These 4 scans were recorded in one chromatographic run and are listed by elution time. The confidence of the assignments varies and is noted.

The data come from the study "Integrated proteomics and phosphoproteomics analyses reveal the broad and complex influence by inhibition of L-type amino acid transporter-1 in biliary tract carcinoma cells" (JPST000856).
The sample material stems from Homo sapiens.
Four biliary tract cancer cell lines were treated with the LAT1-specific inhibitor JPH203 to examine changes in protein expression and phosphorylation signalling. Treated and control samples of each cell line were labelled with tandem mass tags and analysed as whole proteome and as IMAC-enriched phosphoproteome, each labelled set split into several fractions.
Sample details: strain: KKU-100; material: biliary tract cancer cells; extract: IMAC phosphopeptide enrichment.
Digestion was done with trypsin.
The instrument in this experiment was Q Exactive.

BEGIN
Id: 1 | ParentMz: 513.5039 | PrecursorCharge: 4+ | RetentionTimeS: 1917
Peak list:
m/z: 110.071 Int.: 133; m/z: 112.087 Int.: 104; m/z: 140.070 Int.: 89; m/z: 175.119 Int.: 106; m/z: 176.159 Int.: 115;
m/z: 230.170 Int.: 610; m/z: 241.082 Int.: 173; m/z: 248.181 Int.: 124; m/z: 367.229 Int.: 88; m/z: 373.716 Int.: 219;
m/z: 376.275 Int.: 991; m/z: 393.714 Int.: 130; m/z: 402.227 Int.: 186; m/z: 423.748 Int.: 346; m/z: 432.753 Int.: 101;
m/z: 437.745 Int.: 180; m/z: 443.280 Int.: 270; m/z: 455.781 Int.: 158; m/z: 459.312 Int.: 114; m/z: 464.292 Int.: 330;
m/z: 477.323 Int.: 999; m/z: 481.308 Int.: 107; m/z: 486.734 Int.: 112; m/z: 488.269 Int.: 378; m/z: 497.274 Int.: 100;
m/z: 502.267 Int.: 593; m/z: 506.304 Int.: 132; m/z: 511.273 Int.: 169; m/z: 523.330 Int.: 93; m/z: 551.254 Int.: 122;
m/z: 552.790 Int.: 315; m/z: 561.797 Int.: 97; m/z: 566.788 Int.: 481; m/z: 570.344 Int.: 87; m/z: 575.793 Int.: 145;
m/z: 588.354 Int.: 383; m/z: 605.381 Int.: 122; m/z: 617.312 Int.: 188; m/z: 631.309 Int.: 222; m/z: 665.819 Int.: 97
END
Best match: (+229.16)-HRPGS(+79.97)GAEEESQTK(+229.16) (very high, 99%)
Precursor error: -1.0 ppm
Protein: Guided entry of tail-anchored proteins factor CAMLG (CAMLG, P49069)
Position in protein: 51-64
Organism: Homo sapiens
Labelled peaks: 376.28 [y1], 477.32 [y2], 605.38 [y3], 575.79 [y8^2+], 367.23 [b1], 523.33 [b2], 486.73 [b7^2+], 551.25 [b8^2+], 459.31 [y2-H2O], 588.35 [y3-NH3], 506.30 [b2-NH3], 373.72 [b5-H3PO4^2+], 402.23 [b6-H3PO4^2+], 437.75 [b7-H3PO4^2+], 502.27 [b8-H3PO4^2+], 566.79 [b9-H3PO4^2+], 631.31 [b10-H3PO4^2+], 110.07 [Imm-H], 112.09 [Imm-R-NH3], 230.17 [tag ion]

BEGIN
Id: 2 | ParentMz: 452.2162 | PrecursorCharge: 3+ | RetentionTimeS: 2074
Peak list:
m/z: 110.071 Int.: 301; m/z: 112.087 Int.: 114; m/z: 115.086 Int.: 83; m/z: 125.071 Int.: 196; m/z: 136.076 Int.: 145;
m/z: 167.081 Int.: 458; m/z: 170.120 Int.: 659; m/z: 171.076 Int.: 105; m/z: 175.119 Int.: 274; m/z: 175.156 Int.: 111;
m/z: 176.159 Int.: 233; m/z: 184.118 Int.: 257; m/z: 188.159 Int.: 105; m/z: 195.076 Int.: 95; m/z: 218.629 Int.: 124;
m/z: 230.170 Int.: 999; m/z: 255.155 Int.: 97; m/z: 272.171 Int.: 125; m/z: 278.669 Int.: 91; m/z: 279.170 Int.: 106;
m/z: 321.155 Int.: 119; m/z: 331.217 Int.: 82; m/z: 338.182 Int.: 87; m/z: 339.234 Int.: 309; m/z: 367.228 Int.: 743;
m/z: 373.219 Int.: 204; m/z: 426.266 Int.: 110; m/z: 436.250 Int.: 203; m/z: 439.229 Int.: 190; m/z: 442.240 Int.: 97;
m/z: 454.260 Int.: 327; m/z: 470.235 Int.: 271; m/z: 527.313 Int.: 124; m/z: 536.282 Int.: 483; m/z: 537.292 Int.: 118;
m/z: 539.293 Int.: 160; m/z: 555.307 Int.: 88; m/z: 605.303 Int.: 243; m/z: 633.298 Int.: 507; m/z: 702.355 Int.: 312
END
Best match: (+229.16)-HSTPS(+79.97)PTRY (very high, 99%)
Precursor error: -1.0 ppm
Protein: E3 SUMO-protein ligase RanBP2 (RANBP2, P49792)
Position in protein: 777-785
Organism: Homo sapiens
Labelled peaks: 338.18 [y2], 439.23 [y3], 536.28 [y4], 367.23 [b1], 184.12 [b1^2+], 454.26 [b2], 555.31 [b3], 321.16 [y2-NH3], 605.30 [y5-H3PO4], 702.36 [y6-H3PO4], 436.25 [b2-H2O], 218.63 [b2-H2O^2+], 537.29 [b3-H2O], 339.23 [a1], 426.27 [a2], 527.31 [a3], 110.07 [Imm-H], 112.09 [Imm-R-NH3], 136.08 [Imm-Y], 230.17 [tag ion]

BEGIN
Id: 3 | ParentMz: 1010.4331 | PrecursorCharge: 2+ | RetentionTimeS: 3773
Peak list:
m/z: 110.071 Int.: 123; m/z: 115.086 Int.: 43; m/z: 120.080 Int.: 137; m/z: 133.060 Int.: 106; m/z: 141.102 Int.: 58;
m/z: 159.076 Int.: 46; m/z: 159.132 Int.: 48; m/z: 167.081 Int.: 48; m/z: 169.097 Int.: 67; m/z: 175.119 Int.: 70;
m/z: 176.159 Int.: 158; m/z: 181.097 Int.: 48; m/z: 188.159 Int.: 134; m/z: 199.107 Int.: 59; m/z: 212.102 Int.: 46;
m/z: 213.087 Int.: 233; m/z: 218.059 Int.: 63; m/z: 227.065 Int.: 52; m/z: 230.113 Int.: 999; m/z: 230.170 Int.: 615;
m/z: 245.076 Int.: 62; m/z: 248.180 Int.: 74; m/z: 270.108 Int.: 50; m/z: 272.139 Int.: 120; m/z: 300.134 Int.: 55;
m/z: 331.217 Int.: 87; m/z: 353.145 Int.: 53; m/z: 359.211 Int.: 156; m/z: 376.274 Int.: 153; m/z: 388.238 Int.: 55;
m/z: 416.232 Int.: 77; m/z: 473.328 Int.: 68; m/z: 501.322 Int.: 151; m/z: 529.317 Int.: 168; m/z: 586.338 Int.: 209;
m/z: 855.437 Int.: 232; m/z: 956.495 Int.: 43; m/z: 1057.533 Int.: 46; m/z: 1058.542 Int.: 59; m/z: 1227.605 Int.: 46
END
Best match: (+229.16)-EGLGPGDTTSTFC(+57.02)GT(+79.97)PN (low, 50%) / (+229.16)-EGLGPGDTTS(+79.97)TFC(+57.02)GTPN (very low, 25%) / (+229.16)-EGLGPGDTTST(+79.97)FC(+57.02)GTPN (very low, 20%)
The peaks do not settle the modification site.
Protein: Protein kinase C zeta type (PRKCZ, Q05513)
Position in protein: 400-416
Organism: Homo sapiens
Labelled peaks (top candidate): 133.06 [y1], 230.11 [y2], 359.21 [b1], 416.23 [b2], 529.32 [b3], 586.34 [b4], 855.44 [b7], 1057.53 [b9], 212.10 [y2-H2O], 213.09 [y2-NH3], 1227.61 [b11-H2O], 331.22 [a1], 388.24 [a2], 501.32 [a3], 218.06 [C(+57.02)G internal], 270.11 [PGD internal], 120.08 [Imm-F], 230.17 [tag ion], 1058.54 [b9 isotope]

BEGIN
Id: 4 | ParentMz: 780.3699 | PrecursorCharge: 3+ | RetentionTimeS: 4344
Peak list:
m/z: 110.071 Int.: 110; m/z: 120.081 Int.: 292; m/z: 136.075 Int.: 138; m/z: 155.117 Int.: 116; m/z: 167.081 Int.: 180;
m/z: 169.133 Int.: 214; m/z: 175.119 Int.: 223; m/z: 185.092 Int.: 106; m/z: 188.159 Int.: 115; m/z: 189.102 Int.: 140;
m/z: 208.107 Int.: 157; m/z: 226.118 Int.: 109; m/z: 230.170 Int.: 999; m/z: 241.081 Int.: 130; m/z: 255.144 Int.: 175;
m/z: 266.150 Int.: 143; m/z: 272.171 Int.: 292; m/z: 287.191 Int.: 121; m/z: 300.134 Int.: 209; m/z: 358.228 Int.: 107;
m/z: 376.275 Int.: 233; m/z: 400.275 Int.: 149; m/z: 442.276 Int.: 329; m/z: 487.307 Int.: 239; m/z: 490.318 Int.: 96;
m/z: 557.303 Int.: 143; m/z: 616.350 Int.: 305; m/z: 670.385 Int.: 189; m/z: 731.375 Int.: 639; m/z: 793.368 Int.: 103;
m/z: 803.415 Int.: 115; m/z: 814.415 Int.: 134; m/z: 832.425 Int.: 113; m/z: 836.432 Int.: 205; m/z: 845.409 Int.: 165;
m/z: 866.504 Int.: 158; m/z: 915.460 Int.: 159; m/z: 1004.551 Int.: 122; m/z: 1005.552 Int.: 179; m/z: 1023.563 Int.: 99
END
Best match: (+229.16)-GLSEDTTEETLK(+229.16)ES(+79.97)FD (moderate, 75%) / (+229.16)-GLSEDTTEET(+79.97)LK(+229.16)ESFD (very low, 10%)
The peaks do not settle the modification site.
Protein: Nucleolin (NCL, P19338)
Position in protein: 578-593
Organism: Homo sapiens
Labelled peaks (top candidate): 287.19 [b1], 400.28 [b2], 487.31 [b3], 616.35 [b4], 731.38 [b5], 832.43 [b6], 836.43 [y5-H3PO4], 814.42 [b6-H2O], 915.46 [b7-H2O], 120.08 [Imm-F], 230.17 [tag ion]